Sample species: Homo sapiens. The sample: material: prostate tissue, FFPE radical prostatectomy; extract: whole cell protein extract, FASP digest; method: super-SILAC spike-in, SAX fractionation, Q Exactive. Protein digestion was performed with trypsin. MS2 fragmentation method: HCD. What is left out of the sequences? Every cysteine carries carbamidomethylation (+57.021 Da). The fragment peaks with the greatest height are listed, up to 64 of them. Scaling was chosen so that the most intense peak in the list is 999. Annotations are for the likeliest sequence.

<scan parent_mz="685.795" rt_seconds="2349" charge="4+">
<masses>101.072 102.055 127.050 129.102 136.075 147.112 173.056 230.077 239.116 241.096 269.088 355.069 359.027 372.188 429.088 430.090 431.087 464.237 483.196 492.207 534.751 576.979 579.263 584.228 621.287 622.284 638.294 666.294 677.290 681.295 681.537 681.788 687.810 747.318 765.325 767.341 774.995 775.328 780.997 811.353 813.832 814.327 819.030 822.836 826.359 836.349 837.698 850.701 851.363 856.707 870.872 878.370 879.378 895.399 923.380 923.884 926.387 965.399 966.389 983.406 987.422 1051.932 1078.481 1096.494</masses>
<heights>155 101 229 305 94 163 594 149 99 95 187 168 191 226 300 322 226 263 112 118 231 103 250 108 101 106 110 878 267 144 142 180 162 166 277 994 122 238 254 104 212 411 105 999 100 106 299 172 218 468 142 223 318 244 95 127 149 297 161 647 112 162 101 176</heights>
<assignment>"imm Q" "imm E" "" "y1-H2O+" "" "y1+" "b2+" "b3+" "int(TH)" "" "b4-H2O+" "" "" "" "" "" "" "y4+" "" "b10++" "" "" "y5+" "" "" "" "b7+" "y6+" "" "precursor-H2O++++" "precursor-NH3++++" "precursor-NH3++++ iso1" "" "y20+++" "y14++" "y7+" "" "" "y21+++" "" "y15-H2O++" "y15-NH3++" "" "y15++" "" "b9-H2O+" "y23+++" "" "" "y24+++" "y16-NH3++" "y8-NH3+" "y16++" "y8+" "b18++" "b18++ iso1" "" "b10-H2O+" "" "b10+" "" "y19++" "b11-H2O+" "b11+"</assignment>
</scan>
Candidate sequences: {"GDGGITHSEEIN(deam)GKDSSCQTSDSTEK": "near certain, 99%"}
Monoisotopic mass: 2739.1413 Da
Explained intensity: 70%
Species: Homo sapiens
Measured neutral mass: 2739.151 Da
Stretches of unproven order: G1-D2, G4-I5, S8-E10, G13-C18, S23-E25